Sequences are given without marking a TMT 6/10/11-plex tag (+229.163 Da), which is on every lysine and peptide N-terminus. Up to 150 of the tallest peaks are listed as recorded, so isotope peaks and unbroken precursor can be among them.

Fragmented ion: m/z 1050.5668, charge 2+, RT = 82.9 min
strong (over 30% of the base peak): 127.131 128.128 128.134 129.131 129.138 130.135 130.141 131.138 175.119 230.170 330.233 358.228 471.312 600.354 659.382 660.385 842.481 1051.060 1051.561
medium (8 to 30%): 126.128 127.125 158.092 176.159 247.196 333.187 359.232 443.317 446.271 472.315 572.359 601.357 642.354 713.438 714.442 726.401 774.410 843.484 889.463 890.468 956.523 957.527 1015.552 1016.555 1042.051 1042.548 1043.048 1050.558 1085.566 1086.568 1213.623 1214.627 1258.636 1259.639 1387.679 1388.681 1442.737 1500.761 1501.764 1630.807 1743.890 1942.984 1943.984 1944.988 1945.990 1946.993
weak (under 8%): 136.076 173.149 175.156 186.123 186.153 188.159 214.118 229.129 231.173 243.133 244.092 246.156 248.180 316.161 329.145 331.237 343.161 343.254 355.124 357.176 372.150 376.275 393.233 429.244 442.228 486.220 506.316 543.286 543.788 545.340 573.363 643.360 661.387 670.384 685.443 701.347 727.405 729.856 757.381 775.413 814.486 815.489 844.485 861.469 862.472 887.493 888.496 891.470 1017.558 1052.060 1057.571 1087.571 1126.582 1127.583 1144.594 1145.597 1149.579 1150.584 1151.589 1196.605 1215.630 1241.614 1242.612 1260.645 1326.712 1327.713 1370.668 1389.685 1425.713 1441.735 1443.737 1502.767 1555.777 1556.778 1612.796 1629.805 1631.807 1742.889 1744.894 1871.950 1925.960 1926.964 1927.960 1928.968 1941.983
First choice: QLELENEQLDNVISAR
Probability correct: 0.90
Mods: only the fixed ones | Molecular formula: C86[13C]4H151N24[15N]O32 | Monoisotopic mass: 2099.1062 Da | Intensity explained: 77% | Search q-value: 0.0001 | Source protein: NADPH:adrenodoxin oxidoreductase, mitochondrial (dare, Q9V3T9) | Protein's organism: Drosophila melanogaster | Residues the ladder does not order: none
Peak labels: 659.382 [y6]; 358.228 [b1]; 230.170 [tag ion]; 600.354 [b3]; 130.141 [reporter]; 660.385 [y6 iso1]; 330.233 [a1]; 130.135 [reporter]; 129.138 [reporter]; 471.312 [b2]; 131.138 [reporter]; 129.131 [reporter]; 842.481 [b5]; 127.131 [reporter]; 128.128 [reporter]; 175.119 [y1]; 128.134 [reporter]; 713.438 [b4]; 126.128 [reporter]; 601.357 [b3 iso1]; 127.125 [reporter]; 1050.558 [parent++]; 1042.548 [parent-NH3++ iso1]; 843.484 [b5 iso1]; 1258.636 [y11]; 1259.639 [y11 iso1]; 956.523 [b6]; 1085.566 [b7]; 572.359 [a3]; 333.187 [y3]; 1630.807 [y14 iso1]; 714.442 [b4 iso1]; 1015.552 [y9]; 1086.568 [b7 iso1]; 1042.051 [parent-NH3++]; 1388.681 [y12 iso1]; 443.317 [a2]; 1016.555 [y9 iso1]; 359.232 [b1 iso1]; 957.527 [b6 iso1]; 446.271 [y4]; 1442.737 [b10 iso1]; 472.315 [b2 iso1]; 1214.627 [b8 iso1]; 1213.623 [b8]; 1387.679 [y12]; 1500.761 [y13]; 1043.048 [parent-NH3++ iso2]; 642.354 [y6-NH3]; 774.410 [y7]; 158.092 [y1-NH3]; 231.173 [tag ion iso1]; 316.161 [y3-NH3]; 246.156 [y2]; 1629.805 [y14]; 545.340 [y5]; 1145.597 [y10 iso1]; 1742.889 [y15]; 887.493 [y8]; 1441.735 [b10]; 1144.594 [y10]; 244.092 [internal-EN]; 1242.612 [y11-NH3 iso1]; 661.387 [y6 iso2]; 214.118 [internal-NV]; 331.237 [a1 iso1]; 573.363 [a3 iso1]; 685.443 [a4]; 814.486 [a5]; 1631.807 [y14 iso2]; 1057.571 [a7]; 775.413 [y7 iso1]; 643.360 [y6-NH3 iso1]; 372.150 [internal-NEQ]; 888.496 [y8 iso1]; 186.123 [internal-NV-CO]; 757.381 [y7-NH3]; 357.176 [internal-LEN]; 343.161 [internal-LDN]; 429.244 [y4-NH3]; 229.129 [y2-NH3]; 1241.614 [y11-NH3]; 1260.645 [y11 iso2]; 243.133 [internal-LE]; 329.145 [internal-DNV]; 1389.685 [y12 iso2]; 442.228 [internal-LDNV]; 1196.605 [b8-NH3]; 844.485 [b5 iso2]; 1556.778 [b11 iso1]; 1326.712 [b9]; 1443.737 [b10 iso2]; 1087.571 [b7 iso2]; 1017.558 [y9 iso2]; 1327.713 [b9 iso1]; 815.489 [a5 iso1]; 1127.583 [y10-H2O iso1]; 1555.777 [b11]; 1215.630 [b8 iso2]; 486.220 [internal-ELEN]; 1126.582 [y10-H2O]

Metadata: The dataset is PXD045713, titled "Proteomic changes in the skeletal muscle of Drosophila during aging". The sample was obtained from Drosophila melanogaster. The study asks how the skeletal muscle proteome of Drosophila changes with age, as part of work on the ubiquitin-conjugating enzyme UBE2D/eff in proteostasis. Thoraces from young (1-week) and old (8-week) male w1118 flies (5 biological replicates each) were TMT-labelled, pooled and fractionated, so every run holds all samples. The sample: run type: fraction series; strain: w1118; material: thorax (skeletal muscle), male; mixed conditions: age 1 week and 8 weeks; fraction: 6. Digestion: trypsin. Spectra were recorded on Orbitrap Fusion using HCD fragmentation.